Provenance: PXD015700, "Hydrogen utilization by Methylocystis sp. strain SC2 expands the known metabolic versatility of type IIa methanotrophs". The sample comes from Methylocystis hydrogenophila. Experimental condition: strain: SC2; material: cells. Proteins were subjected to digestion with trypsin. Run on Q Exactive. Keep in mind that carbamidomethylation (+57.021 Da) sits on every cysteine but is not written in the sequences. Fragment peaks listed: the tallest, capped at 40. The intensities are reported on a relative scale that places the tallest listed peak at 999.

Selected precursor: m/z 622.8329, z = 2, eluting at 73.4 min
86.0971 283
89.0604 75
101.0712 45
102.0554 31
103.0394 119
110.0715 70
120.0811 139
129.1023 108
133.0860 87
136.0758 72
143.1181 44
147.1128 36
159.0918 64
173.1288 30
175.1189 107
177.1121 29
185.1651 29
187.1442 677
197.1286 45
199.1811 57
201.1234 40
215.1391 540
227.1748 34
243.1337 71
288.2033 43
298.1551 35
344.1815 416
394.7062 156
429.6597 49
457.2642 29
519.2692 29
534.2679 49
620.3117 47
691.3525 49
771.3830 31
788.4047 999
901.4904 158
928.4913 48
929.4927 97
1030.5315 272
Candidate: TLELPATGWTR
Chance of being right: 0.99
Alternatives: none in contention
Modified residues: none; Calculated monoisotopic mass: 1243.6561 Da; Precursor error: -3.9 ppm; Neutral mass: 1243.651 Da; Residues the ladder does not order: T1-L2, G8-T10
Fragment annotation:
788.4047 y7+
187.1442 a2+
215.1391 b2+
344.1815 b3+
86.0971 imm. L/I
1030.5315 y9+
901.4904 y8+
394.7062 y7++
175.1189 y1+
243.1337 LE internal
159.0918 imm. W
691.3525 y6+
620.3117 y5+
197.1286 b2-H2O+
771.3830 y7-NH3+
102.0554 imm. E
519.2692 y4+
457.2642 b4+